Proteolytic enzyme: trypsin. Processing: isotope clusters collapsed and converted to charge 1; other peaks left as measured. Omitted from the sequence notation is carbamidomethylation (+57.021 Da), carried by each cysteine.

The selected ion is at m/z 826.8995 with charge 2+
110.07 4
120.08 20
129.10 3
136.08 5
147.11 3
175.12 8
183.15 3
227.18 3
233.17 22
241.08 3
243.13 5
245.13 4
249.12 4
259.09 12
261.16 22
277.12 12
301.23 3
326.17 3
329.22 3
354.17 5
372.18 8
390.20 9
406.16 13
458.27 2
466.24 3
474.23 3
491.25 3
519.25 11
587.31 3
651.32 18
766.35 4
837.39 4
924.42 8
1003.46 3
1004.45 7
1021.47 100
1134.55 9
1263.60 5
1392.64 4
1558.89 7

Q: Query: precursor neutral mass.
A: With 1.00728 as the proton mass, (m/z − 1.00728) × 2 = 1651.784 Da.

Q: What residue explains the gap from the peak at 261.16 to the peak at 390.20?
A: The gap equals 129.04 and corresponds to glutamate (E), which has a residue mass of 129.04.

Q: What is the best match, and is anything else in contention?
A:
1. LFEELPSADNASGFR - 99%

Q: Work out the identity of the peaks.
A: 175.12 y1, 466.24 y4, 651.32 y6, 766.35 y7, 837.39 y8, 924.42 y9, 1021.47 y10, 1134.55 y11, 1263.60 y12, 1392.64 y13, 261.16 b2, 390.20 b3, 519.25 b4, 1003.46 y10-H2O, 1004.45 y10-NH3, 233.17 a2, 491.25 a4, 241.08 internal EE-H2O, 243.13 internal EL, 249.12 internal FE-CO, 259.09 internal EE, 277.12 internal FE, 354.17 internal EEL-H2O, 372.18 internal EEL, 406.16 internal FEE, 120.08 imm(F)

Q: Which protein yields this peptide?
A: SFRICE_000085 (SFRICE_000085, A0A2H1X2V4, Spodoptera frugiperda), residues 814 to 828; number of other genes with the same peptide: 2.

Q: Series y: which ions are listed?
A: y1, y4, y6, y7, y8, y9, y10, y11, y12 and y13.